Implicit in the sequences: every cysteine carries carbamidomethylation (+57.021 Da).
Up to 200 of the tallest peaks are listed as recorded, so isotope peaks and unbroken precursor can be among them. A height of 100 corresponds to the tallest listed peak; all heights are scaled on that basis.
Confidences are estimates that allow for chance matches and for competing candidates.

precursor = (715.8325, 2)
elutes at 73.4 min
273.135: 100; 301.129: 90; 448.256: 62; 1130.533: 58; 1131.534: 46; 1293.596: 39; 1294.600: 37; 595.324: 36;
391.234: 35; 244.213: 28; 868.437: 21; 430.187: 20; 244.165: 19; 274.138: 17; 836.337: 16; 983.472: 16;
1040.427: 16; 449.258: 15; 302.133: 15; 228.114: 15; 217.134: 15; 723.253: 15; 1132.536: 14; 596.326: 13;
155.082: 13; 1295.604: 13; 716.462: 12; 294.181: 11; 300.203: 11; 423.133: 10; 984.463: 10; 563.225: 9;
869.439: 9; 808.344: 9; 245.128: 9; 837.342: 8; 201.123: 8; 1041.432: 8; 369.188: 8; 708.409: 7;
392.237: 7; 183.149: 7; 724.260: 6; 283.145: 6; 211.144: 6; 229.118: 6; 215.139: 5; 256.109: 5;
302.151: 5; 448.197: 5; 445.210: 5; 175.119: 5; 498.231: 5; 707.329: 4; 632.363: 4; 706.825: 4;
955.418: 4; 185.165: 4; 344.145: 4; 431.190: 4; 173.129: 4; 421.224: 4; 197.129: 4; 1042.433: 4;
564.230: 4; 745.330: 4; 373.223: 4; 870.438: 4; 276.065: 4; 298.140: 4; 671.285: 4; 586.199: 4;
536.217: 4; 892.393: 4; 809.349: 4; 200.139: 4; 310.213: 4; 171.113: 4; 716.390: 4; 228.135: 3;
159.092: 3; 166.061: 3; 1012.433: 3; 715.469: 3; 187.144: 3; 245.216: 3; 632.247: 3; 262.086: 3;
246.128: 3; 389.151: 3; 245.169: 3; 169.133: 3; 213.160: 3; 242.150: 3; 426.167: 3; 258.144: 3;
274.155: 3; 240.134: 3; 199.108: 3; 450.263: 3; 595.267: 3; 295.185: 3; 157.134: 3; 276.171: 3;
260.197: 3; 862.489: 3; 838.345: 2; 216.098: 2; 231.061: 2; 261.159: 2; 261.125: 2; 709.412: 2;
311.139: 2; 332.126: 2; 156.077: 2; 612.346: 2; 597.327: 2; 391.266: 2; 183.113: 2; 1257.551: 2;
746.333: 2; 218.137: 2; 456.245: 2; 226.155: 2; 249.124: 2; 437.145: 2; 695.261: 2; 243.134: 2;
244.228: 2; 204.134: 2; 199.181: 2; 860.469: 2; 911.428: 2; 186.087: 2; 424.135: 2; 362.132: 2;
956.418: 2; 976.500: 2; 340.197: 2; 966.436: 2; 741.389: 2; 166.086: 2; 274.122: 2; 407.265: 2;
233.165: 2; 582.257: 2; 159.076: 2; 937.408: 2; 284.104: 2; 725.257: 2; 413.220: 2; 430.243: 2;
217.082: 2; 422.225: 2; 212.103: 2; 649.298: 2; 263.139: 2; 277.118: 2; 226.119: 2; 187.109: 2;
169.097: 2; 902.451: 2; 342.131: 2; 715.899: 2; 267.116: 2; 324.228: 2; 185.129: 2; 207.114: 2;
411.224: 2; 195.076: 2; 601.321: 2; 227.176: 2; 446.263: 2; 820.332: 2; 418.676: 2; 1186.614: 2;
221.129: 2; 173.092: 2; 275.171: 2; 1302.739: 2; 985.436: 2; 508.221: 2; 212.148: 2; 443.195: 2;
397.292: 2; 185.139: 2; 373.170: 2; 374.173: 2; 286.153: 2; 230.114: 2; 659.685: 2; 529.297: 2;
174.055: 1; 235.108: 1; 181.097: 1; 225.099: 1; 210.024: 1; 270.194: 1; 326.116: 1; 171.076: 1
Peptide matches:
1. HYFDCIFGPFK	99%
Matched intensity: 69%; Bonds covered: 9 of 10; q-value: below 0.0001; Protein: Type A flavoprotein, putative (EHI_096710, B1N2F9); Species: Entamoeba histolytica; Observed mass: 1429.650 Da; Order taken from the database: F10-K11
Peak assignments: 294.181 y2, 391.234 y3, 448.256 y4, 595.324 y5, 708.409 y6, 868.437 y7, 983.472 y8, 1130.533 y9, 1293.596 y10, 301.129 b2, 448.197 b3, 563.225 b4, 723.253 b5, 362.132 b5^2+, 836.337 b6, 418.676 b6^2+, 1040.427 b8, 276.171 y2-18, 373.223 y3-18, 430.243 y4-18, 966.436 y8-17, 430.187 b3-18, 273.135 a2, 695.261 a5, 808.344 a6, 1012.433 a8, 706.825 precursor-18^2+, 155.082 internal-GP, 217.134 internal-PF-28, 233.165 internal-IF-28, 245.128 internal-PF, 246.128 internal-CI-28, 261.159 internal-IF, 274.122 internal-CI, 276.065 internal-DC, 283.145 internal-YF-28, 302.151 internal-FGP, 311.139 internal-YF, 389.151 internal-DCI, 423.133 internal-FDC, 426.167 internal-YFD, 536.217 internal-FDCI, 586.199 internal-YFDC, 218.137 internal-PF-28 iso1, 274.138 a2 iso1, 295.185 y2 iso1, 302.133 b2 iso1, 392.237 y3 iso1, 424.135 internal-FDC iso1, 431.190 b3-18 iso1, 449.258 y4 iso1, 450.263 y4 iso2, 564.230 b4 iso1, 596.326 y5 iso1, 597.327 y5 iso2, 707.329 precursor-18^2+ iso1, 709.412 y6 iso1, 724.260 b5 iso1, 725.257 b5 iso2, 809.349 a6 iso1, 837.342 b6 iso1, 838.345 b6 iso2, 869.439 y7 iso1, 870.438 y7 iso2, 1041.432 b8 iso1, 1042.433 b8 iso2, 1131.534 y9 iso1, 1132.536 y9 iso2, 1294.600 y10 iso1, 1295.604 y10 iso2

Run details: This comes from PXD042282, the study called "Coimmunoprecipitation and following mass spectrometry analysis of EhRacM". The sample was taken from Entamoeba histolytica HM-1:IMSS. Experimental condition: strain: HM-1:IMSS; material: trophozoites; genotype: HA-EhRacM overexpression; treatment: DSP crosslinking; medium: BIS medium; extract: anti-HA co-immunoprecipitation eluate. The protease used was trypsin. Instrument for these spectra: Orbitrap Fusion Lumos.